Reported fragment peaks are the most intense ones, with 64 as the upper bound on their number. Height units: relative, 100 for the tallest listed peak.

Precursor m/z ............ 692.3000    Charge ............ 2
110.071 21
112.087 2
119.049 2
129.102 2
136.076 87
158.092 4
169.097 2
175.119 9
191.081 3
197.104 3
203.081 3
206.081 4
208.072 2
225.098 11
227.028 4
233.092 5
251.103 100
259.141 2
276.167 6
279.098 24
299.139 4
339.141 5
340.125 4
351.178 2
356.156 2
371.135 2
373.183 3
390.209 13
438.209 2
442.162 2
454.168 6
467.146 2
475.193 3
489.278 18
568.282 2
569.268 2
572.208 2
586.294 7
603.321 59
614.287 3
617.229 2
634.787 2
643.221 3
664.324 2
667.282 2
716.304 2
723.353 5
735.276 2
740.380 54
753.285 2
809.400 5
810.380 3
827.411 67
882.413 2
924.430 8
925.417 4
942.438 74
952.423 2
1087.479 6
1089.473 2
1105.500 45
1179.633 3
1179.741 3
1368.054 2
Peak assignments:
y1+ +R 175.119
y2+ +T 276.167
y3+ +N 390.209
y4+ +V 489.278
y5+ +N 603.321
y6+ +H 740.380
y7+ +S 827.411
y8+ +D 942.438
y9+ +Y 1105.500
y10++ +Y 634.787
b2+ +DY 279.098
b3+ +Y 442.162
y1-NH3+ 158.092
y2-NH3+ 259.141
y3-NH3+ 373.183
y5-NH3+ 586.294
y6-NH3+ 723.353
y7-H2O+ 809.400
y7-NH3+ 810.380
y8-H2O+ 924.430
y8-NH3+ 925.417
a2+ 251.103
int. SH-CO 197.104
int. SH 225.098
int. SHN 339.141
int. DSH 340.125
int. HNV 351.178
int. SHNV 438.209
int. DSHN 454.168
imm. H 110.071
imm. R-NH3 112.087
imm. Y 136.076
Best hit: DYYDSHNVNTR - confident
Share of listed intensity explained: 89% | Backbone bonds with an ion: 10 of 10 | Source protein: Alpha-actinin-4 (ACTN4, O43707) | Residues: 484-494 | Taxon: Homo sapiens | Order not shown by the fragments: none

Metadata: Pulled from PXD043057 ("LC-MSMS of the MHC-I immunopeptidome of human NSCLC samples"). The sample under study is from Homo sapiens. Conditions of this sample: material: lung tumor tissue; clinical group: non-small cell lung carcinoma; extract: MHC class I immunoprecipitation (W6/32), eluted peptides. The peptides under study were measured in the absence of a protease digestion step. The instrument in this experiment was orbitrap.